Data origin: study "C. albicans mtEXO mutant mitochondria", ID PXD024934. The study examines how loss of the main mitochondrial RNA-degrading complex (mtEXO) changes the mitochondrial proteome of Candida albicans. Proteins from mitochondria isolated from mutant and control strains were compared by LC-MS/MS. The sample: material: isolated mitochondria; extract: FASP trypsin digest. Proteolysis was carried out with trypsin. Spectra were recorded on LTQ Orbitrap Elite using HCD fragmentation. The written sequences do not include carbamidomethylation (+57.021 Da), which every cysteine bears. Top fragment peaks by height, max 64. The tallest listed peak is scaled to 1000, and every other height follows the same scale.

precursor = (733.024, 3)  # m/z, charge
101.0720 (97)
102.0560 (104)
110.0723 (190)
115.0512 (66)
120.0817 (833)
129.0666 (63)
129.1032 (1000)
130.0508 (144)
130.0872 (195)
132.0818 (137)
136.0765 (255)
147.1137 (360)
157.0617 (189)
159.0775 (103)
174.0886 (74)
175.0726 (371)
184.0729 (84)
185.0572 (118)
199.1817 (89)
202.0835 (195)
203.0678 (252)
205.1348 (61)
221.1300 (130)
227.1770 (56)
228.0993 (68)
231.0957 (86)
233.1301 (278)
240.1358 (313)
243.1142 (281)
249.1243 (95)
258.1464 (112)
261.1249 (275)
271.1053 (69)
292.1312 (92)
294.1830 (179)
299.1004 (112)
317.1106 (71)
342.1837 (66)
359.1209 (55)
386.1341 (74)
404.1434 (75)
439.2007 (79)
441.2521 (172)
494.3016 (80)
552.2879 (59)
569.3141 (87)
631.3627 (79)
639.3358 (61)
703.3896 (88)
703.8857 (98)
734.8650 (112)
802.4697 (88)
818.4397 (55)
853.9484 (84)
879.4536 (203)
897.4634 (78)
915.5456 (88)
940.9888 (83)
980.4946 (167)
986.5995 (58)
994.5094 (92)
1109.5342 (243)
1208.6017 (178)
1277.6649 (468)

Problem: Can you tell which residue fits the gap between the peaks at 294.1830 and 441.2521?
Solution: Between the peaks lies a gap of 147.0691, matching phenylalanine (F), for which the residue mass is 147.0684.

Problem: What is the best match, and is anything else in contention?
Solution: DSNSSATEKPSLTFYQFFK - high

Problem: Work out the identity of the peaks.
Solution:
- y1, 147.1137
- y2, 294.1830
- y3, 441.2521
- y3^2, 221.1300
- y4, 569.3141
- y6, 879.4536
- y7, 980.4946
- y10, 1277.6649
- y10^2, 639.3358
- y11^2, 703.3896
- y14^2, 853.9484
- y15^2, 897.4634
- y16^2, 940.9888
- b2, 203.0678
- b3, 317.1106
- b4, 404.1434
- y1-18, 129.1032
- y1-17, 130.0872
- y4-17, 552.2879
- b2-18, 185.0572
- b3-18, 299.1004
- b4-18, 386.1341
- a2, 175.0726
- internal-SA, 159.0775
- internal-SN-28, 174.0886
- internal-SN-18, 184.0729
- internal-SN, 202.0835
- internal-EK-18, 240.1358
- internal-TF, 249.1243
- internal-EK, 258.1464
- internal-YQ, 292.1312
- internal-FYQ, 439.2007
- Q immonium, 101.0720
- E immonium, 102.0560
- F immonium, 120.0817
- Y immonium, 136.0765
- y11^2+i, 703.8857

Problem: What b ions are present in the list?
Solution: b2, b3 and b4.

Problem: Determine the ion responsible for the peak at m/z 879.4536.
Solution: At m/z 879.4536 the ion is y6, which denotes the last 6 residues (FYQFFK), charge 1+.